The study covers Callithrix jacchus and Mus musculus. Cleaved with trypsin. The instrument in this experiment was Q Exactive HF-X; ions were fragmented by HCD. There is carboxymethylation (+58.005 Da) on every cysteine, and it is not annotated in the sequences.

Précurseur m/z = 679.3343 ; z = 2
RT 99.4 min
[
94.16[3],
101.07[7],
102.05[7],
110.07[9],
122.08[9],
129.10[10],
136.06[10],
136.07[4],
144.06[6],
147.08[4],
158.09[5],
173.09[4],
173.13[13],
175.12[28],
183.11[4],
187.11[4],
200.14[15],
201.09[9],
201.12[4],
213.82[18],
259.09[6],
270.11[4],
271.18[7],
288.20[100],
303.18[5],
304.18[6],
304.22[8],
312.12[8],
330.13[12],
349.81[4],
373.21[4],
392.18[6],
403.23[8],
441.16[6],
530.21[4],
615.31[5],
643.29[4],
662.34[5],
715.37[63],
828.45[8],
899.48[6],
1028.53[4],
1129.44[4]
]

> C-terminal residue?
Arginine (R)

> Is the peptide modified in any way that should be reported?
No modification to report.

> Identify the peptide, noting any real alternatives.
EAEEALPASSTPR
Posterior probability: 99%

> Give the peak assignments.
a1+ (102.05); y1-NH3+ (158.09); a2+ (173.09); y1+ (175.12); b2+ (201.09); b3-H2O+ (312.12); b3+ (330.13); b4-H2O+ (441.16); b5+ (530.21); b6+ (643.29); y7+ (715.37); y8+ (828.45); y10+ (1028.53)

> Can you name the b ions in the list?
b2, b3, b5 and b6.

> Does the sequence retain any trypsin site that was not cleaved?
None present.

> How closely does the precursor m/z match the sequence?
The mass error is +1.4 ppm, as the calculated m/z is 679.3333.